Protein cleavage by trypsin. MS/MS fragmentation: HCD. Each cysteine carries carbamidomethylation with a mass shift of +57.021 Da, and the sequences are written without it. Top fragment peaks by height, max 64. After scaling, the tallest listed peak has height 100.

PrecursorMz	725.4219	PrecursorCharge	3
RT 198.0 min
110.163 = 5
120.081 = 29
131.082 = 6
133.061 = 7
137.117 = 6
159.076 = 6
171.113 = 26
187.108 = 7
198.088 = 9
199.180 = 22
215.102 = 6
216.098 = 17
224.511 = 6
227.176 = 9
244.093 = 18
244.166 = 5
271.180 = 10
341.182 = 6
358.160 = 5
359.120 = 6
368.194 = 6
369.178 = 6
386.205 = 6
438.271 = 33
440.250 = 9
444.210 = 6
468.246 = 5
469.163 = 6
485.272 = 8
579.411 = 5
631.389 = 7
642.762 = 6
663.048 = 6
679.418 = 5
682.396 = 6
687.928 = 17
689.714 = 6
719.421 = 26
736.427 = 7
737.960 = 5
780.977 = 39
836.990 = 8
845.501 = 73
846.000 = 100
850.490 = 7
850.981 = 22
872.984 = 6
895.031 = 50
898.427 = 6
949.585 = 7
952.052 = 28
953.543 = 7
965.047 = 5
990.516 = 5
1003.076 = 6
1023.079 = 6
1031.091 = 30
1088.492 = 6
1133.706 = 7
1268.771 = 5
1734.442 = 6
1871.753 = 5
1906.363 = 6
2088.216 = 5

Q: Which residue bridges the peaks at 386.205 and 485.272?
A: With a residue mass of 99.068, valine (V) matches the gap of 99.067.

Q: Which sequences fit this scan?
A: {"LGTNVESVLQAIIERIPPPK": "99%"}

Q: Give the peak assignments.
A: 846.000 y15^2+i | 845.501 y15^2 | 895.031 y16^2 | 780.977 y14^2 | 438.271 y4 | 1031.091 y19^2 | 952.052 y17^2 | 719.421 precursor-18^3 | 171.113 b2 | 199.180 int. II-28 | 216.098 int. TN | 687.928 y12^2 | 227.176 int. II | 198.088 int. TN-18 | 836.990 y15-17^2 | 485.272 b5 | 631.389 y11^2 | 949.585 y8 | 187.108 int. SV | 1133.706 y10 | 386.205 b4 | 444.210 int. TNVE | 369.178 b4-17 | 368.194 b4-18 | 131.082 int. GT-28 | 159.076 int. GT | 244.166 y2 | 468.246 b5-17 | 679.418 y12-17^2

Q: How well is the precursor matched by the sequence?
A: The error is -1.5 ppm relative to the theoretical m/z of 725.4230.

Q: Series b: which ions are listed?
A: b2, b4 and b5.

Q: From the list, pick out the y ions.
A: y2, y4, y8, y10, y11, y12, y14, y15, y16, y17 and y19.